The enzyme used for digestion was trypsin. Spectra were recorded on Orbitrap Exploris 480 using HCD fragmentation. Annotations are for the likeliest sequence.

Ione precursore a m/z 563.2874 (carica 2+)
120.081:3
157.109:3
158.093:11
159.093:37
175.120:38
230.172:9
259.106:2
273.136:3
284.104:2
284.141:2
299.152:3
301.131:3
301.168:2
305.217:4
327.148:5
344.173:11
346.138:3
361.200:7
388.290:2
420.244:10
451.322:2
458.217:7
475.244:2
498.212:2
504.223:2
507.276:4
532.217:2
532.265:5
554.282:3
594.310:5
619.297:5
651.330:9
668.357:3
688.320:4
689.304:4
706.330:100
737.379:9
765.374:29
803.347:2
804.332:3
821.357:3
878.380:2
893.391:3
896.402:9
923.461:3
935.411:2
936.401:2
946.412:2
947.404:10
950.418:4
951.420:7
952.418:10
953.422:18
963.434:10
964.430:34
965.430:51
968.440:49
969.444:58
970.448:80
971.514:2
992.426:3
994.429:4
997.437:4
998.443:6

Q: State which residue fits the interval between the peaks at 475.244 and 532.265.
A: Spacing 57.021 -> glycine (G), residue mass 57.021.

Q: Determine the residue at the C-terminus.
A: The residue is arginine (R).

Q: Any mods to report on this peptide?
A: Yes, a TMTpro tag on the N-terminus.

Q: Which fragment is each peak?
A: y1 at 175.120, y2 at 361.200, y3 at 475.244, y4 at 532.265, y5 at 619.297, y6 at 706.330, b1 at 420.244, b2 at 507.276, b3 at 594.310, b4 at 651.330, b5 at 765.374, y1-H2O at 157.109, y1-NH3 at 158.093, y2-NH3 at 344.173, y3-NH3 at 458.217, y6-H2O at 688.320, y6-NH3 at 689.304, a5 at 737.379, precursor-H2O^2 at 554.282, int(SGN) at 259.106, int(SSGN) at 346.138, Imm-W at 159.093, whole tag at 305.217

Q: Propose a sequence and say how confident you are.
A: (tmtpro)-DSSGNWR - confident

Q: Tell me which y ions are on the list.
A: y1, y2, y3, y4, y5 and y6.

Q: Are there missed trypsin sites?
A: Zero missed sites.